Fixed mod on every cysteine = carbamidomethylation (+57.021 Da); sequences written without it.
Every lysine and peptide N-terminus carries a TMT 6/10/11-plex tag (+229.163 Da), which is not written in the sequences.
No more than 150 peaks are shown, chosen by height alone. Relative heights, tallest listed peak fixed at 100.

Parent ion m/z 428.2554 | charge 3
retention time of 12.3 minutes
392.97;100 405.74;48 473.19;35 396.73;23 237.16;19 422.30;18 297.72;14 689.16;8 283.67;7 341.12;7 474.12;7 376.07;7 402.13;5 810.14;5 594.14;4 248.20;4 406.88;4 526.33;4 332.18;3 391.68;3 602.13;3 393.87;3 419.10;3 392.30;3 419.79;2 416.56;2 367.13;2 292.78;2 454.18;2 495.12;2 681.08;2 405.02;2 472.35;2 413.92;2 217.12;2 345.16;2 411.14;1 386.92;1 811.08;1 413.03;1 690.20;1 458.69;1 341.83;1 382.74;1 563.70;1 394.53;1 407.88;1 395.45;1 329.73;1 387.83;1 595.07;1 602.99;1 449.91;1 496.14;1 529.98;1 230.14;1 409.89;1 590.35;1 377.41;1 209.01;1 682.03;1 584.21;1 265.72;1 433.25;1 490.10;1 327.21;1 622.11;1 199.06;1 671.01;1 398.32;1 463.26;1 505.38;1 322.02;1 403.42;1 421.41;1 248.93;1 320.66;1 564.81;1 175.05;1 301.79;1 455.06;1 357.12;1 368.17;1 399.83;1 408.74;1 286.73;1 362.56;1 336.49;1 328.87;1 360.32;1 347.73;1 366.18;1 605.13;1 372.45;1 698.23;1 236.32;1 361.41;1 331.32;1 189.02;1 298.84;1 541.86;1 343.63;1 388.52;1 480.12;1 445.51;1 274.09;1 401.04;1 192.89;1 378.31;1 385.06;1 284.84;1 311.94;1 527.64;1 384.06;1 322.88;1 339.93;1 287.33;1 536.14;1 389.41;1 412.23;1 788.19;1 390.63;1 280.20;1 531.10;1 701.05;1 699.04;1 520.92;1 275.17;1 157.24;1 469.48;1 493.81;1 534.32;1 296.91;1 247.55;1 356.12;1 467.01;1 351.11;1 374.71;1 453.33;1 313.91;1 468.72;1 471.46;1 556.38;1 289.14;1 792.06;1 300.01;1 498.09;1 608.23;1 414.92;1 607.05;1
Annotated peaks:
405.74	b5++
473.19	y2
396.73	b5-H2O++
237.16	y2++
422.30	prec-H2O+++
297.72	b3++
689.16	y4
341.12	b4++
474.12	y2 iso1
376.07	y1
810.14	b5
594.14	b3
602.13	y3
367.13	b1
454.18	b6++
495.12	b2
811.08	b5 iso1
690.20	y4 iso1
595.07	b3 iso1
602.99	y3 iso1
496.14	b2 iso1
368.17	b1 iso1
Putative IDs: {"HQVSEPK": 0.99}
Modifications: only the fixed ones
Molecular formula: C51[13C]8H97N13[15N]2O16
Precursor mass error: -0.2 ppm
Explained intensity: 51%
Source protein: DNA (cytosine-5)-methyltransferase 1 (Dnmt1, P13864)
Location: 1125-1131
Organism: Mus musculus
Order taken from the database: none

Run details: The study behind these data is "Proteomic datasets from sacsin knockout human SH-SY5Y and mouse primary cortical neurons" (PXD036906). The sample analysed here came from Mus musculus. The proteins had been digested by trypsin. Ion dissociation was performed by CID. Fragment tolerance: 0.5 m/z.